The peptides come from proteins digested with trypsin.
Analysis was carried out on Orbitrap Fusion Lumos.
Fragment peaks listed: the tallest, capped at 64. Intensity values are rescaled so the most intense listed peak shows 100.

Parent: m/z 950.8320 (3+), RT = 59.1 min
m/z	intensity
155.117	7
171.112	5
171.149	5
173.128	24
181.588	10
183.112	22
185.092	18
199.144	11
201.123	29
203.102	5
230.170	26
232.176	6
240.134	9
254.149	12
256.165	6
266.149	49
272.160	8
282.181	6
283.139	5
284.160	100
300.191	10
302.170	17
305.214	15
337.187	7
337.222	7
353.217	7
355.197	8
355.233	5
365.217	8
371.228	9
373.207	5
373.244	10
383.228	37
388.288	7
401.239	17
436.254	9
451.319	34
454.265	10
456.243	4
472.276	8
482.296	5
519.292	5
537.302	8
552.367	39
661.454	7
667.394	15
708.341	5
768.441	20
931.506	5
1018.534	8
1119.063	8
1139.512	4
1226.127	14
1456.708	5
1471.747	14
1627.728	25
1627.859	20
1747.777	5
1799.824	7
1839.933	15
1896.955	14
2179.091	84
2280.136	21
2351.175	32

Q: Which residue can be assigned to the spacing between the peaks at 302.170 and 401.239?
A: The spacing comes out at 99.069. That corresponds to valine (V), residue mass 99.068.

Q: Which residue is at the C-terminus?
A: Lysine (K).

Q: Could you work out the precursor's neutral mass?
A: Neutral mass = 3 × (m/z − 1.00728) = 2849.474 Da.

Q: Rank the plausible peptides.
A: VTTVVATPGQGPDRPQEVSYTDTK[+304.2071] - 99%

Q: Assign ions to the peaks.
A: [(171.11, "int. VA"), (171.15, "int. VV-CO"), (173.13, "a2"), (183.11, "b2-H2O"), (185.09, "int. TT-H2O"), (199.14, "int. VV"), (201.12, "b2"), (203.10, "int. TT"), (254.15, "int. VAT-H2O"), (272.16, "int. VAT"), (282.18, "int. TVV-H2O"), (283.14, "int. PGQ"), (284.16, "b3-H2O"), (300.19, "int. TVV"), (302.17, "b3"), (305.21, "whole tag"), (371.23, "int. TVVA"), (373.24, "a4"), (383.23, "b4-H2O"), (401.24, "b4"), (451.32, "y1"), (482.30, "b5-H2O"), (552.37, "y2"), (667.39, "y3"), (768.44, "y4"), (931.51, "y5"), (1018.53, "y6"), (1471.75, "y10"), (1627.86, "y11"), (1839.93, "y13"), (1896.96, "y14"), (2179.09, "y17"), (2280.14, "y18"), (2351.18, "y19")]

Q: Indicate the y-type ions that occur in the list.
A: y1, y2, y3, y4, y5, y6, y10, y11, y13, y14, y17, y18 and y19.